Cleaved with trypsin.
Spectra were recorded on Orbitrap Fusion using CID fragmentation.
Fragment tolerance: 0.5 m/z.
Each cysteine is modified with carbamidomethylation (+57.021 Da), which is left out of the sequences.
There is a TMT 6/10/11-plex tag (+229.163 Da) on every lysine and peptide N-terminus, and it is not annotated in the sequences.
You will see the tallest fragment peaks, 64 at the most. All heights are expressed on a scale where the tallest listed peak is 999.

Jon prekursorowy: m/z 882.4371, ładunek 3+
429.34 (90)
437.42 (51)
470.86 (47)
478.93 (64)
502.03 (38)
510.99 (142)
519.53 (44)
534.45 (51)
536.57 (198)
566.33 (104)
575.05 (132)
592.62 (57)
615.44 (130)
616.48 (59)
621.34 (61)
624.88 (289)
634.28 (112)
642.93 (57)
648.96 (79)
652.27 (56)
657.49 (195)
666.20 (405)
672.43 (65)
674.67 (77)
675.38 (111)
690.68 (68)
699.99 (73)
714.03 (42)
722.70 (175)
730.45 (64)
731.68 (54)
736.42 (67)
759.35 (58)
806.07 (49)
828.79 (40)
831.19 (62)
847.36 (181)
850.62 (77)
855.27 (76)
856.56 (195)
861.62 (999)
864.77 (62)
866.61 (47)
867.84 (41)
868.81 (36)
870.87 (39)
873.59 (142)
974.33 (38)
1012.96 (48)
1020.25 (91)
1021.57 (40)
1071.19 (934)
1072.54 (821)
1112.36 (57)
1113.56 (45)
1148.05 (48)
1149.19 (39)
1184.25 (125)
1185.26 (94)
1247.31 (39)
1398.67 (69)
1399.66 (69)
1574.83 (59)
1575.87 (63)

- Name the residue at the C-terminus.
  Residue: arginine (R).

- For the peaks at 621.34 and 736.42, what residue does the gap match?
  A difference of 115.08 is observed; it matches aspartate (D), residue mass 115.03.

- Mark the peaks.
  534.45 -> y4; 621.34 -> y5 +S; 736.42 -> y6 +D; 1071.19 -> y9 +PTH; 536.57 -> y9++; 1398.67 -> y12 +TLI; 699.99 -> y12++; 429.34 -> b2 +AQ; 615.44 -> b3 +W; 672.43 -> b4 +G; 759.35 -> b5 +S; 510.99 -> b7++ +NM(ox); 575.05 -> b8++ +Q; 1574.83 -> b12; 666.20 -> b10-H2O++; 722.70 -> b11-H2O++; 856.56 -> b6-NH3 or y7-NH3; 873.59 -> b6 or y7; 616.48 -> b3 isotope; 1399.66 -> y12 isotope; 1575.87 -> b12 isotope

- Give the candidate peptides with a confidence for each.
  AQWGSNM(ox)QVTLIPTHDSEVMR
Probability correct: 99%